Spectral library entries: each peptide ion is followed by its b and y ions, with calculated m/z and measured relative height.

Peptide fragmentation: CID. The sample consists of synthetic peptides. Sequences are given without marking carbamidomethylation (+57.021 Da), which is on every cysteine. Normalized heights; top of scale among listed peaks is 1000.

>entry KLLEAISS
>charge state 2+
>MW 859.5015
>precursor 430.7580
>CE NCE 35
m/z          abundance    label
193.082      407          y2
306.166      68           y3
355.270      85           b3
377.203      85           y4
378.237      153          b7²⁺
484.313      136          b4
506.246      85           y5
555.350      119          b5
619.330      17           y6
668.434      1000         b6
755.466      322          b7

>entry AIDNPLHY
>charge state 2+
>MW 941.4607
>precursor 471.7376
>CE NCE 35
m/z          abundance    label
182.081      100          y1
185.128      230          b2
300.155      100          b3
319.140      110          y2
379.677      30           y6²⁺
381.201      60           b7²⁺
414.198      130          b4
432.224      20           y3
436.219      50           y7²⁺
511.251      20           b5
529.277      240          y4
624.335      30           b6
643.320      150          y5
758.347      1000         y6
761.394      100          b7

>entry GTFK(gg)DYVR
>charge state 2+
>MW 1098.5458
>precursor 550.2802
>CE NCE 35
m/z          abundance    label
175.119      110          y1
274.187      80           y2
397.711      50           y5²⁺
437.251      260          y3
471.246      1000         y6²⁺
521.769      130          y7²⁺
663.310      90           b5
794.416      260          y5
826.373      50           b6
925.441      170          b7
941.484      70           y6

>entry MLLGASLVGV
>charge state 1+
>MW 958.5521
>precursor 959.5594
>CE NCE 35
m/z          abundance    label
474.292      20           y5
486.274      50           b5
545.329      20           y6
573.307      80           b6
602.351      40           y7
686.391      340          b7
715.435      110          y8
785.459      1000         b8
828.519      20           y9
842.480      230          b9

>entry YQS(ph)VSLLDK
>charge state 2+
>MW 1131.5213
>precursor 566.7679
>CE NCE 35
m/z          abundance    label
262.140      150          y2
292.129      450          b2
375.224      170          y3
459.128      150          b3
485.236      80           y8²⁺
488.308      110          y4
558.196      570          b4
575.340      1000         y5
645.228      40           b5
674.408      210          y6
758.312      20           b6
841.407      830          y7
871.396      40           b7
986.423      40           b8